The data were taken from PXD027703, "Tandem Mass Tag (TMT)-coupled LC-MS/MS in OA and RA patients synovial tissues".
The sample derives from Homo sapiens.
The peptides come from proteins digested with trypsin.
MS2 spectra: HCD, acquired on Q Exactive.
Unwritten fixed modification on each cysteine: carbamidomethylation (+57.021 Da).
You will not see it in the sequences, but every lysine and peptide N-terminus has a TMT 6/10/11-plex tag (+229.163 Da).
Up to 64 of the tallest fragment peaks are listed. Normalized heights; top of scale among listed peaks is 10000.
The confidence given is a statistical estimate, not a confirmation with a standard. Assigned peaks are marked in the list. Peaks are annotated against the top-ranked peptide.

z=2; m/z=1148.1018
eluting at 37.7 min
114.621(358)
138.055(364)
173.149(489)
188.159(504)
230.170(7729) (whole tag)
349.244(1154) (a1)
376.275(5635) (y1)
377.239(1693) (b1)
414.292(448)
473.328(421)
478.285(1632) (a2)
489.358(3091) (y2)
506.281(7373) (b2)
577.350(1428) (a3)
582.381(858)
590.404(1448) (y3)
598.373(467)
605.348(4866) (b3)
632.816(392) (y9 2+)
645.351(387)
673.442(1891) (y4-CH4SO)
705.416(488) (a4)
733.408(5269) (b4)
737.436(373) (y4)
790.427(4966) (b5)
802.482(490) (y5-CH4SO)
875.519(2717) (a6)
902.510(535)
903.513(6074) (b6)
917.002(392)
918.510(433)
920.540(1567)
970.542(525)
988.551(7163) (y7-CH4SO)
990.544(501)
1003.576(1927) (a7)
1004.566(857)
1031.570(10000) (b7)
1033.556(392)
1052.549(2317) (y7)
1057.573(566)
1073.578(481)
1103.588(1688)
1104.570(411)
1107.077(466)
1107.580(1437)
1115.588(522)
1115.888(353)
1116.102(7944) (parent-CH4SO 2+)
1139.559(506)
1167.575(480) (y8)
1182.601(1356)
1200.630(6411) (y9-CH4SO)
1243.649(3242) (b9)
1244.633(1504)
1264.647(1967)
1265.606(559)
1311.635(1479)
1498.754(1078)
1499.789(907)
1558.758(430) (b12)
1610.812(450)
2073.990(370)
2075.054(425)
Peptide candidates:
#1 FEVQGLQPN(deam)GEEM(ox)TLK: very high, 99%
PTMs: deamidation on N9 and oxidation on M13
Molecular formula: C95[13C]8H165N21[15N]2O33S
Intensity explained: 79%
Bond coverage: 13 of 15
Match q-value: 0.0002
Taxon: Homo sapiens
Neutral mass: 2294.189 Da